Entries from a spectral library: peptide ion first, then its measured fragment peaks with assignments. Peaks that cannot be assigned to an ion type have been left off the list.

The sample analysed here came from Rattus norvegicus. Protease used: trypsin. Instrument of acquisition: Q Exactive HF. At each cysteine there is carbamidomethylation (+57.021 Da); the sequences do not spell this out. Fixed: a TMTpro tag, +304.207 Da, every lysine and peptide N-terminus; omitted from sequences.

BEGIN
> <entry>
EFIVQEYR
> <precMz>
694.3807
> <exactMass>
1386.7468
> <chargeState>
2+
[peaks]
#1 {1387.758, 100.0} (prec+)
#2 {338.182, 39.5} (y2+)
#3 {175.119, 35.1} (y1+)
#4 {954.504, 25.3} (y7+)
#5 {793.477, 22.6} (b4+)
#6 {120.081, 20.8} (imm(F))
#7 {305.214, 18.2} (cleaved tag)
#8 {136.076, 16.1} (imm(Y))
#9 {434.257, 15.1} (b1+)
#10 {1050.579, 12.3} (b6+)
#11 {921.537, 11.8} (b5+)
#12 {158.092, 9.3} (y1-NH3+)
END
Assignment confidence: 99%